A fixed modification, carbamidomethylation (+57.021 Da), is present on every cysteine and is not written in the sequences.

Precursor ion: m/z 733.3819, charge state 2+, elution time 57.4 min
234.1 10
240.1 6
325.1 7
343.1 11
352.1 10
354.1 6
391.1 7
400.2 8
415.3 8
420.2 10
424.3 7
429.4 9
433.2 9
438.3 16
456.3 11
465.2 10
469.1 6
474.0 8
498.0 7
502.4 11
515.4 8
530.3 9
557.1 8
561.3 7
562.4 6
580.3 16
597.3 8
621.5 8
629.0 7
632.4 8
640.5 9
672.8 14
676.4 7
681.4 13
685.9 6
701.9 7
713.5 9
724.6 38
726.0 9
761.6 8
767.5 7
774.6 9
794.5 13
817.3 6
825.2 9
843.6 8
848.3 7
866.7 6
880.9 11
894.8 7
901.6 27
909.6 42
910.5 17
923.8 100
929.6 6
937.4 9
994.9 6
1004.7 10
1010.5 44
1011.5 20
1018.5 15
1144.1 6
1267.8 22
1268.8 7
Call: PTGSLTDLTFQASK (0.99)
Modified residues: none
Elemental formula: C64H104N16O23
Precursor error: +2.2 ppm
Source protein: Glyceraldehyde-3-phosphate dehydrogenase (H641_06730, U1EWK7)
Species: Cutibacterium granulosum
Residues whose order the peaks leave open: P1-T2, G3-S4, Q11-A12, S13-K14
Fragment annotation: y_9 1010.5, y_8 909.6, precursor-H2O(2+) 724.6, y_12 1267.8, y_9 M+1 1011.5, y_8 M+1 910.5, b_5-H2O 438.3, y_5 580.3, y_7 794.5, y_6 681.4, b_5 456.3, b_4 343.1, y_2 234.1, y_4 433.2, y_4-H2O 415.3, b_6 557.1, b_8-H2O 767.5, b_4-H2O 325.1, y_12 M+1 1268.8

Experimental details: The material is from Cutibacterium granulosum DSM 20700. Enzyme used for proteolysis: trypsin. Precursors were fragmented using CID; instrument: Orbitrap Fusion Lumos. Fragment masses are of low resolution, good to about 0.5 m/z.